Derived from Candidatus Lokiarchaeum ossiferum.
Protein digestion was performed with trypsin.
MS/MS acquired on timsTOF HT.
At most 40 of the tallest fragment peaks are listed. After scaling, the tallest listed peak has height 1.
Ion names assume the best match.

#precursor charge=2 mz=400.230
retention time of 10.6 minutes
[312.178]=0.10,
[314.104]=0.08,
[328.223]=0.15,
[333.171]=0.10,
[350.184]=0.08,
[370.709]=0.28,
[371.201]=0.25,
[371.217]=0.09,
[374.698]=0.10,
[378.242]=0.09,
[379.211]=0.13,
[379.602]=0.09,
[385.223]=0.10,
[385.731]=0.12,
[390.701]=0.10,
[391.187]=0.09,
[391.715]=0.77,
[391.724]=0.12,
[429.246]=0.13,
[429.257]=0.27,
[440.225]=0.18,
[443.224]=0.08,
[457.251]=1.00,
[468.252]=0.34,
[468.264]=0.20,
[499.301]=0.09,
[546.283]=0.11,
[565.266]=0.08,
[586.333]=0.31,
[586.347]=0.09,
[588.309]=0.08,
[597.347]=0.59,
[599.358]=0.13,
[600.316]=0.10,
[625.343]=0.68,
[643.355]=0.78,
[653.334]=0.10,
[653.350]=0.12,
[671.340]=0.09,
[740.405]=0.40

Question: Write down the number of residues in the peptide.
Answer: 8 residues.

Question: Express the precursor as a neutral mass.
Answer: 798.445 Da, from (m/z − 1.00728) × 2.

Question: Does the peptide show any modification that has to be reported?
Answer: No.

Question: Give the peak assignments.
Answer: y5 at 499.301, y6 at 586.333, y7 at 643.355, b5 at 457.251, b7 at 625.343, b5-NH3 at 440.225, a5 at 429.257, a7 at 597.347, p-NH3^2 at 391.715

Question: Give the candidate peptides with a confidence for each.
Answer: {"RGSGVPAR": "secure, 99%"}

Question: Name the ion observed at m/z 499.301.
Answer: Peak m/z 499.301 -> y5: the last 5 residues (GVPAR), charge 1+.

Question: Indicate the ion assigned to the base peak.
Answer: For m/z 457.251, the assignment is b5: the first 5 residues (RGSGV), charge 1+.

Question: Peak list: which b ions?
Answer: b5 and b7.

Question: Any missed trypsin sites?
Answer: 1 found, after R1.